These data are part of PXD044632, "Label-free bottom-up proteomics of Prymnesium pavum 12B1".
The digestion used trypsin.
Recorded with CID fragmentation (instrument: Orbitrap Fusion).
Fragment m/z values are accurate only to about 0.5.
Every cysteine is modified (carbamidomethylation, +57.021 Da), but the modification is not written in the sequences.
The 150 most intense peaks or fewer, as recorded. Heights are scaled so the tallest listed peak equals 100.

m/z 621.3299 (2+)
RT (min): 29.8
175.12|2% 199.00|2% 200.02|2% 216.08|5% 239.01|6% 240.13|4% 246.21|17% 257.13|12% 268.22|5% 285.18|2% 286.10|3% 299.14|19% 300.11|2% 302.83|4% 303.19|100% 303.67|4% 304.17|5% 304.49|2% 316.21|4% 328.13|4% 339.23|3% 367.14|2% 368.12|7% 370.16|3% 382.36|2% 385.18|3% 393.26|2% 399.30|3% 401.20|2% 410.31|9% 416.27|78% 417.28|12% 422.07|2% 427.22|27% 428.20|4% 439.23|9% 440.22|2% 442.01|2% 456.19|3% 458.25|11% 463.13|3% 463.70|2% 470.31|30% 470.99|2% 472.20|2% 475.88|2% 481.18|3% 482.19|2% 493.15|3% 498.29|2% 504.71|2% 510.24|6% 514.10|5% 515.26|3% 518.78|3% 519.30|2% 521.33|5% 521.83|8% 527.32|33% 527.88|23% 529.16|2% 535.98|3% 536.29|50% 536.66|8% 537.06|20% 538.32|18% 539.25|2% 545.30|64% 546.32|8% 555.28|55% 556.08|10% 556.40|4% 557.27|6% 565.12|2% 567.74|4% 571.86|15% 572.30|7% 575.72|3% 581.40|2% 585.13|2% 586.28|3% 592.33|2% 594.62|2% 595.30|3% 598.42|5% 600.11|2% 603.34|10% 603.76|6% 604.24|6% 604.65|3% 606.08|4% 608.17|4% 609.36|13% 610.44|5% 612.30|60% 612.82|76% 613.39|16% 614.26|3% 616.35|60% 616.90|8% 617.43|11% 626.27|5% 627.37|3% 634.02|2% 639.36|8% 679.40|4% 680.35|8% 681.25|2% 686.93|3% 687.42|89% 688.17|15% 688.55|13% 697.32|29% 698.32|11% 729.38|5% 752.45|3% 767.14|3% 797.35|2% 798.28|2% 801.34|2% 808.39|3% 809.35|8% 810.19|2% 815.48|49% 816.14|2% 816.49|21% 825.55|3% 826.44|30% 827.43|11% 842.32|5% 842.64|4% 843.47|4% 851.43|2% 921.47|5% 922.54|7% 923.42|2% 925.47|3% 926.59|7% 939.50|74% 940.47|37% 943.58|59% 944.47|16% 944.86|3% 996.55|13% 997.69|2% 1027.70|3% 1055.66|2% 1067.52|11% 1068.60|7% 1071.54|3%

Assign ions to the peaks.
| m/z | ion |
|---|---|
| 175.12 | y1 |
| 246.21 | y2 |
| 299.14 | b3 |
| 303.19 | y3 |
| 410.31 | b4-NH3 |
| 416.27 | y4 |
| 417.28 | y4 iso1 |
| 427.22 | b4 |
| 428.20 | b4 iso1 |
| 536.29 | y10++ |
| 538.32 | b5-NH3 |
| 539.25 | b5-NH3 iso1 |
| 545.30 | y5 |
| 546.32 | y5 iso1 |
| 555.28 | b5 |
| 571.86 | y11++ |
| 609.36 | b6-NH3 |
| 610.44 | b6-NH3 iso1 |
| 612.82 | precursor-H2O++ |
| 616.35 | y6 |
| 626.27 | b6 |
| 679.40 | b7-H2O |
| 680.35 | b7-NH3 |
| 681.25 | b7-NH3 iso1 |
| 687.42 | y7 |
| 697.32 | b7 |
| 698.32 | b7 iso1 |
| 808.39 | b8-H2O |
| 809.35 | b8-NH3 |
| 810.19 | b8-NH3 iso1 |
| 815.48 | y8 |
| 826.44 | b8 |
| 827.43 | b8 iso1 |
| 921.47 | b9-H2O |
| 922.54 | b9-NH3 |
| 923.42 | b9-NH3 iso1 |
| 925.47 | y9-H2O |
| 939.50 | b9 |
| 940.47 | b9 iso1 |
| 943.58 | y9 |
| 944.47 | y9 iso1 |
| 996.55 | b10 |
| 997.69 | b10 iso1 |
| 1067.52 | b11 |
| 1068.60 | b11 iso1 |
| 1071.54 | y10 |

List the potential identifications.
1. VAQQQAAEIGAR 99%

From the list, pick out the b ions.
b3, b4, b5, b6, b7, b8, b9, b10 and b11.

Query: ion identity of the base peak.
m/z 303.19 = y3; the last 3 residues (GAR), charge 1+.

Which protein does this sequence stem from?
Small ribosomal subunit protein mS23 (AB1Y20_010749, A0AB34ISQ5), residues 151 to 162.